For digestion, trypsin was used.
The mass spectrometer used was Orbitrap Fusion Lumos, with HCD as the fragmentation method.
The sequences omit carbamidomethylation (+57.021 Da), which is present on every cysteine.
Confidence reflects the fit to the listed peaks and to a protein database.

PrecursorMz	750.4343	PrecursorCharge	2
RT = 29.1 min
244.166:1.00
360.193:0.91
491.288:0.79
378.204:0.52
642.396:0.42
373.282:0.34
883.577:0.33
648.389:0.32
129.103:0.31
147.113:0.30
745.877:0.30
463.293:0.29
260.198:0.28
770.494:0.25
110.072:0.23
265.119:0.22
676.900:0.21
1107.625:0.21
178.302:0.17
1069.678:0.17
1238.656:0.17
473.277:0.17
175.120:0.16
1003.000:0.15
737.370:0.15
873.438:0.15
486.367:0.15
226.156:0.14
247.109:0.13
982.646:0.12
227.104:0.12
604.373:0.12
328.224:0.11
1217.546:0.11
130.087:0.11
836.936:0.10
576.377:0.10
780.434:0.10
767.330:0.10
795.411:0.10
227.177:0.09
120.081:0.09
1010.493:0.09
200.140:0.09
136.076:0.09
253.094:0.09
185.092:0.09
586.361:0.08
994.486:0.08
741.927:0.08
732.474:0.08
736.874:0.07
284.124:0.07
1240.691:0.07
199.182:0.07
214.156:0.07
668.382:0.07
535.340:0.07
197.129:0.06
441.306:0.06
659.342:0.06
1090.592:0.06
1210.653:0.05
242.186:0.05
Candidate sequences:
1. FGPESVLKPELKR	very strong
PTMs: none
Calculated mass: 1498.8508 Da
Share of listed intensity explained: 19%
Backbone bonds with an ion: 8 of 12
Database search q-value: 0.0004
Measured neutral mass: 1498.854 Da
Stretches of unproven order: P3-E4, P9-K12
Ions assigned:
ion	m/z
imm F	120.081
y1	175.120
y9^2+	535.340
y5	642.396
y11^2+	648.389
y12-17^2+	668.382
y12^2+	676.900
p-17^2+	741.927
y6	770.494
y7	883.577
y8	982.646
y9	1069.678
Probably co-isolated: QLVARPDVVEMHDVTAQDPK (3+, m/z 750.05): y1 147.113, y2 244.166, y6 659.342, b7 780.434, y8 873.438, y9 1010.493, b10 1107.625, b11 1238.656